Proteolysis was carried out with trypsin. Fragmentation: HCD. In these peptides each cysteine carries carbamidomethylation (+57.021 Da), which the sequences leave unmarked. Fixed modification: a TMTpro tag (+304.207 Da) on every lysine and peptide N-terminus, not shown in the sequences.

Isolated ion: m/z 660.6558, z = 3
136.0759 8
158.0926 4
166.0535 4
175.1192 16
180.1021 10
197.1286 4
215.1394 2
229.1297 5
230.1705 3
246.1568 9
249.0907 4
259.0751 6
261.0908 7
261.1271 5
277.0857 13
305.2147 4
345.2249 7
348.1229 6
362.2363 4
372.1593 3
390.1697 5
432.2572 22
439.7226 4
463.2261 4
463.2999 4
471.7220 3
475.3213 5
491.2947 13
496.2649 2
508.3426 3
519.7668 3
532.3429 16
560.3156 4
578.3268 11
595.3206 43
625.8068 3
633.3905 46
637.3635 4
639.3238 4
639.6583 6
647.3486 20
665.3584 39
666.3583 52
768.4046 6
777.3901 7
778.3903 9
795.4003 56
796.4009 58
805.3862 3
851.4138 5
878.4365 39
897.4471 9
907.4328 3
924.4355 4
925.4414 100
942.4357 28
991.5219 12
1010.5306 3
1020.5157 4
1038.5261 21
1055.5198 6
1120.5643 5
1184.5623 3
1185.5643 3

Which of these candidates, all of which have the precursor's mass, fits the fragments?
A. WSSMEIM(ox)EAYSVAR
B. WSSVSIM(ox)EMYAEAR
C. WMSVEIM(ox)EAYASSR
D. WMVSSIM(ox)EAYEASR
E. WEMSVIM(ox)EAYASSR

WSSMEIM(ox)EAYSVAR, labeled A. Matched ions (b and y): 18 for A, 5 for B, 2 for C, 2 for D and 2 for E.

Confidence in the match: 0.99
Fragment matches: 136.0759 [imm(Y)], 158.0926 [y1-NH3+], 175.1192 [y1+], 229.1297 [y2-NH3+], 246.1568 [y2+], 249.0907 [M(ox)E-CO internal], 259.0751 [M(ox)E-H2O internal], 261.0908 [ME internal], 261.1271 [IM(ox) internal], 277.0857 [M(ox)E internal], 305.2147 [whole tag], 345.2249 [y3+], 348.1229 [SME internal], 372.1593 [EIM(ox)-H2O internal], 390.1697 [EIM(ox) internal], 432.2572 [y4+], 439.7226 [y8-CH4SO++], 463.2999 [a1+], 471.7220 [y8++], 491.2947 [b1+], 560.3156 [b2-H2O+], 578.3268 [b2+], 595.3206 [y5+], 637.3635 [a3+], 639.3238 [precursor-CH4SO+++], 639.6583 [precursor-CH4SO+++ iso1], 647.3486 [b3-H2O+], 665.3584 [b3+], 666.3583 [y6+], 768.4046 [a4+], 777.3901 [y7-H2O+], 778.3903 [b4-H2O+], 795.4003 [y7+], 796.4009 [b4+], 878.4365 [y8-CH4SO+], 897.4471 [a5+], 907.4328 [b5-H2O+], 925.4414 [b5+], 942.4357 [y8+], 991.5219 [y9-CH4SO+], 1010.5306 [a6+], 1020.5157 [b6-H2O+], 1038.5261 [b6+], 1055.5198 [y9+], 1120.5643 [y10-CH4SO+], 1184.5623 [y10+], 1185.5643 [b7+]